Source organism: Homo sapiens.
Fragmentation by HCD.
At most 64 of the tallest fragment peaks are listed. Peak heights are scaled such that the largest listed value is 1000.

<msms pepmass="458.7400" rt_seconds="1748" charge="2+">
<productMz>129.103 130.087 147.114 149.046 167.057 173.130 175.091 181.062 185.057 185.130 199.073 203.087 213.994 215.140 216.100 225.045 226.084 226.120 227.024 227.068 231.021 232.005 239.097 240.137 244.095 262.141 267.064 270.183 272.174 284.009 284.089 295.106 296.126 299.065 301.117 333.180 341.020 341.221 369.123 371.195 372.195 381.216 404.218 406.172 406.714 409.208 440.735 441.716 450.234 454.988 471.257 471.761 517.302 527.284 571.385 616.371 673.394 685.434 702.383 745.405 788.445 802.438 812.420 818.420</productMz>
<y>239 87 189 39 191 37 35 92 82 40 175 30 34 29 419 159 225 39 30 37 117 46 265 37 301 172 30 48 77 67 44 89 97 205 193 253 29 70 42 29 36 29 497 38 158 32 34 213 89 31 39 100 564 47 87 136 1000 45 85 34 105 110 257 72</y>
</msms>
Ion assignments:
129.103	y1-H2O
130.087	y1-NH3
147.114	y1
185.130	internal-LA
216.100	a2
226.084	b2-H2O
227.068	b2-NH3
244.095	b2
262.141	y2
270.183	internal-GVL
284.089	b3-NH3
301.117	b3
333.180	y3
341.221	internal-GVLA
371.195	internal-LAAD
404.218	y4
450.234	p-NH3^2
517.302	y5
616.371	y6
673.394	y7
802.438	y8
Leading candidate: NEGVLAADK, very likely, 90%
Molecular formula: C38H65N11O15
Calculated monoisotopic mass: 915.4662 Da
Matched intensity: 57%
Protein: Neutrophil cytosol factor 2 (NCF2, P19878)
Residues: 11-19
Neutral mass: 915.465 Da
Residues whose order the peaks leave open: none